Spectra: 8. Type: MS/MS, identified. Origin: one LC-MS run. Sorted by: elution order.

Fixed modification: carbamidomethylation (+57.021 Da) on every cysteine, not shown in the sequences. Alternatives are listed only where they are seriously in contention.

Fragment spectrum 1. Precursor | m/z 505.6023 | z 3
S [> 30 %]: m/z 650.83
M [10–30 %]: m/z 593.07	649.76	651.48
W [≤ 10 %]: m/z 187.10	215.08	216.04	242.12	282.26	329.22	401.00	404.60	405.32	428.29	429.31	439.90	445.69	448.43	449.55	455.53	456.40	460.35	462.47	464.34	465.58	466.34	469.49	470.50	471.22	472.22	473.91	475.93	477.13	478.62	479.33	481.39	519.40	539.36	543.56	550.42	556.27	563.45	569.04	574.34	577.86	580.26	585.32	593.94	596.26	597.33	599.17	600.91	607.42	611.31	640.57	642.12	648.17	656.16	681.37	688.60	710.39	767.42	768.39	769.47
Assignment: TLDLGTGEARQTPR, probability 0.85
Monoisotopic mass: 1513.7849 Da | Precursor mass error: +0.1 ppm | Matched intensity: 40% | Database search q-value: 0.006
Peak identities: y7(2+) = 429.31, y11(2+) = 593.07, y12(2+) +D = 650.83, b2 +TL = 215.08

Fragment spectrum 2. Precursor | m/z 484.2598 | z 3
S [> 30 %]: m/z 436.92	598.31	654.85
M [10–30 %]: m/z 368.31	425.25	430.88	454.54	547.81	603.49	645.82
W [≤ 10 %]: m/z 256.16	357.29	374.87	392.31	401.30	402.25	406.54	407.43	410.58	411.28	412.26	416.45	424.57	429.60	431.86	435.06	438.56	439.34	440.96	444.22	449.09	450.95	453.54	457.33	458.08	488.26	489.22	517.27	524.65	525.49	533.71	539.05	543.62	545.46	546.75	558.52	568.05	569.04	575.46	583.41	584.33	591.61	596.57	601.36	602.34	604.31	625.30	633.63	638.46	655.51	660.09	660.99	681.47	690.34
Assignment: AALTQYSAKDINR, probability 0.99
Monoisotopic mass: 1449.7576 Da | Precursor mass error: -0.0 ppm | Matched intensity: 50% | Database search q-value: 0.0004
Peak identities: y3 +INR = 402.25, y4 +D = 517.27, y9(2+) = 547.81, y10(2+) +T = 598.31, y11(2+) +L = 654.85, y11(3+) = 436.92, y12(2+) +A = 690.34, b3 +AAL = 256.16, b4 +T = 357.29, b7(2+) +QYS = 368.31, y11-18(2+) = 645.82

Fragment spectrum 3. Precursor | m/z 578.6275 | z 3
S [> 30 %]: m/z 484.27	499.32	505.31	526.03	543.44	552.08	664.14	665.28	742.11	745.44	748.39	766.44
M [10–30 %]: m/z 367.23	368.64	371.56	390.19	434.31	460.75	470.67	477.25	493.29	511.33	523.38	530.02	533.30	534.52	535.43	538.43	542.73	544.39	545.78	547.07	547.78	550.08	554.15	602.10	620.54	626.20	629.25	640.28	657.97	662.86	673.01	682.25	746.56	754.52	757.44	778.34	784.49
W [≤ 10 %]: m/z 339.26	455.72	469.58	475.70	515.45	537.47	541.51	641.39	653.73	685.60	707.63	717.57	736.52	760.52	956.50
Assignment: TTPAPSTNSVLSTSTNR, probability 0.90
Monoisotopic mass: 1732.8592 Da | Precursor mass error: +0.9 ppm | Matched intensity: 21% | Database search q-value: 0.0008
Peak identities: y3 +TNR = 390.19, y4 +S = 477.25, y6 +ST = 665.28, y7 +L = 778.34, y13(2+) = 682.25, y15(2+) +PA = 766.44, b10 = 956.50, b11(2+) +L = 535.43, b13(2+) +ST = 629.25, b14(2+) +S = 673.01, b14-18(2+) = 664.14

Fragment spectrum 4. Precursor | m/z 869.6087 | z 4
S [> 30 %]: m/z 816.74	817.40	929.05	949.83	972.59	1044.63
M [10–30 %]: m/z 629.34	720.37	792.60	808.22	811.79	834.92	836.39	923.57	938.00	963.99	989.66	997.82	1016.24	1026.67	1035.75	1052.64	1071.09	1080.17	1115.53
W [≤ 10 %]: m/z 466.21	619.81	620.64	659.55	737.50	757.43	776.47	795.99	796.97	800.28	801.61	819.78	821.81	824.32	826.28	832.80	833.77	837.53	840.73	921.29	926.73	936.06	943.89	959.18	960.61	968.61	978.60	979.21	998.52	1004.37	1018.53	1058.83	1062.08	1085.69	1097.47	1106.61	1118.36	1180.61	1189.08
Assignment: SSQYYSQGPTFAAGSSPCDDYQDEDTEADRK, probability 0.90
Monoisotopic mass: 3474.4066 Da | Precursor mass error: -0.3 ppm | Matched intensity: 47% | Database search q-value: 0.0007
Peak identities: y15(2+) = 929.05, y16(2+) +S = 972.59, y17(2+) +S = 1016.24, y18(2+) +G = 1044.63, y19(2+) +A = 1080.17, y19(3+) = 720.37, y20(2+) +A = 1115.53, y21(2+) +F = 1189.08, y26(3+) = 949.83, y27(3+) +Y = 1004.37, b4 = 466.21, b5 +Y = 629.34, b9 = 998.52, y7-17 = 817.40, y19-18(2+) = 1071.09, y20-18(2+) = 1106.61

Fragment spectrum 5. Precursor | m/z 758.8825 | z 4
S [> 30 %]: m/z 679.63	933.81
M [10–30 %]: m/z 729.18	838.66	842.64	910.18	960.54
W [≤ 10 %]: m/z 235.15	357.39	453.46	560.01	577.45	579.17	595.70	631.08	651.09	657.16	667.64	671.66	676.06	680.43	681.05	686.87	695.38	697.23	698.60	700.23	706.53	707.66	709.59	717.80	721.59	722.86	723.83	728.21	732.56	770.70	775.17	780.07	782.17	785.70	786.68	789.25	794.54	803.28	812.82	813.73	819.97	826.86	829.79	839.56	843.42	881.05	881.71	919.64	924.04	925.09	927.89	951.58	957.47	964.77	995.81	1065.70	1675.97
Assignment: YAASDSEPERDELLVPAAAGPYATVQRR, probability 0.90
Monoisotopic mass: 3031.4999 Da | Precursor mass error: +0.3 ppm | Matched intensity: 63% | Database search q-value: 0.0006
Peak identities: y12(2+) = 631.08, y13(2+) +P = 679.63, y14(2+) +V = 729.18, y15(2+) +L = 785.70, y21(3+) = 770.70, y22(3+) +E = 813.73, y24(3+) +DS = 881.05, y25(3+) +S = 910.18, y26(3+) +A = 933.81, y27(3+) +A = 957.47, b14(2+) = 789.25, b15(2+) +V = 838.66, b8-18 = 803.28, b14-18(2+) = 780.07

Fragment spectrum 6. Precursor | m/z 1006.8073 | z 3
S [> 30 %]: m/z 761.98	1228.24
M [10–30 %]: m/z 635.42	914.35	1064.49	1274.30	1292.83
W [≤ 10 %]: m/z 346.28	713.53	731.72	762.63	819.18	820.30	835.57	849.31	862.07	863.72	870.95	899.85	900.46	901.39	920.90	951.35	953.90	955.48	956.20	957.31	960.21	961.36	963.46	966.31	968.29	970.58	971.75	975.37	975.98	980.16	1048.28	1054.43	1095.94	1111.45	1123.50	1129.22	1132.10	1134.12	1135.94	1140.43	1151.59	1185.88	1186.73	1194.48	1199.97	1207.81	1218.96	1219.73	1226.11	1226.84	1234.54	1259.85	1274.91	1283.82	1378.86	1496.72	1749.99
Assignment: DFTAEPTENGSEAFPGVPSPTRAEGEAVR, probability 0.90
Monoisotopic mass: 3017.4003 Da | Precursor mass error: -0.1 ppm | Matched intensity: 49% | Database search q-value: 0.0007
Peak identities: y12(2+) = 635.42, y15(2+) +PGV = 761.98, y16(2+) +F = 835.57, y17(2+) +A = 870.95, y21(2+) = 1064.49, y22(2+) +E = 1129.22, y24(2+) +PT = 1228.24, y24(3+) = 819.18, y25(2+) +E = 1292.83, y27(2+) +TA = 1378.86, b14 = 1496.72, b17 +PGV = 1749.99, b3-18 = 346.28

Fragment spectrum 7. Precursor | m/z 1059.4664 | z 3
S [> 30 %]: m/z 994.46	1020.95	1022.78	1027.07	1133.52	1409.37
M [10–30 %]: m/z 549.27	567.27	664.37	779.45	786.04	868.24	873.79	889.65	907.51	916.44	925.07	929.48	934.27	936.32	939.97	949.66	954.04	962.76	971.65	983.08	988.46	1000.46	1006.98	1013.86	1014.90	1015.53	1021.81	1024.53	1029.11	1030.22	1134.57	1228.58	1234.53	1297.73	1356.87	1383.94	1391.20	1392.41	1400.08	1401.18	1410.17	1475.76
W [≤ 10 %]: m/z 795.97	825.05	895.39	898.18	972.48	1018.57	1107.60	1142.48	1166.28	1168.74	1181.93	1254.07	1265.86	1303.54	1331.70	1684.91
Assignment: DPFPDVVRLEEQDSGGSNTPEQDDTSEGR, probability 0.90
Monoisotopic mass: 3175.3814 Da | Precursor mass error: -1.3 ppm | Matched intensity: 32% | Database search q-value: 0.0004
Peak identities: y5 = 549.27, y6 +D = 664.37, y7 +D = 779.45, y10 +PEQ = 1133.52, y10(2+) = 567.27, y11 +T = 1234.53, y24(2+) = 1303.54, y26(2+) +PD = 1409.37, b10 = 1168.74, b11 +E = 1297.73, b15 = 1684.91, b19(2+) = 1022.78, y8 or y25(3+) = 907.51, y10+i = 1134.57

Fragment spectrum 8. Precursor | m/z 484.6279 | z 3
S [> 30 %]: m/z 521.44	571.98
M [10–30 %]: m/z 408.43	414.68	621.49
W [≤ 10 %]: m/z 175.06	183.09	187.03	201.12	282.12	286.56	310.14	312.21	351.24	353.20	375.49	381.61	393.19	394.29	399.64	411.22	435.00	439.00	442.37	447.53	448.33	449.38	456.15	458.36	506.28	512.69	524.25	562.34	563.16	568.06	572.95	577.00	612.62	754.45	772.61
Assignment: (pyro)-QVVTLLNELKRR, probability 0.99
Monoisotopic mass: 1450.8620 Da | Precursor mass error: -0.1 ppm | Matched intensity: 82% | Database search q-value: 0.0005
Peak identities: y6(2+) = 408.43, y8(2+) +LL = 521.44, y9(2+) +T = 571.98, y9(3+) = 381.61, y10(2+) +V = 621.49, y10(3+) = 414.68, b4 = 411.22, b4-18 = 393.19, b5-18 = 506.28, a3 = 282.12, b4-18+i = 394.29

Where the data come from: Organisms in this study: Mus musculus and Rattus norvegicus. The sample: material: brain membrane fraction; treatment: affinity purification with anti-RTN4R; method: Orbitrap Elite, CID top10. Proteins were digested with trypsin. Low-resolution MS/MS; allow 0.5 m/z on fragment masses.